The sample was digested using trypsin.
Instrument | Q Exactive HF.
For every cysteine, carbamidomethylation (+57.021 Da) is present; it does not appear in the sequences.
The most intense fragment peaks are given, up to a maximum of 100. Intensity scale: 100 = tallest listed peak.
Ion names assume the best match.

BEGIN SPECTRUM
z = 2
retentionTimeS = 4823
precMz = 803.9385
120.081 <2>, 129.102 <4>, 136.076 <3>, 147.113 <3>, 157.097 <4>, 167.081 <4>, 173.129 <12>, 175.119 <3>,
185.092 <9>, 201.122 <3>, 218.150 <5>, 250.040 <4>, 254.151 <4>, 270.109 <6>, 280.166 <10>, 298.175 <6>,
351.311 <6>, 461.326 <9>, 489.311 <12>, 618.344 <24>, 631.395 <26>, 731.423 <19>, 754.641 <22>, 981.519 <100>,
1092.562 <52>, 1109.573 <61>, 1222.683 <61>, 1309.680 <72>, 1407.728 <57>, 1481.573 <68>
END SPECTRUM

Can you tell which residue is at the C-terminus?
Lysine [K].

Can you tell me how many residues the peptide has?
Peptide length = 15 residues.

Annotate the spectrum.
y1-H2O: 129.102
immonium Y: 136.076
y1: 147.113
int(PS-CO): 157.097
int(PS-H2O): 167.081
a2: 173.129
int(PS): 185.092
b2: 201.122
y2: 218.150
b3-H2O: 280.166
b3: 298.175
y5: 489.311
y6: 618.344
y7: 731.423
y9: 981.519
y10-NH3: 1092.562
y10: 1109.573
y11: 1222.683
y12: 1309.680

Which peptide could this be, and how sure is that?
SLPSIQSYIEGTIAK
Match probability: 99%
Other contenders: none close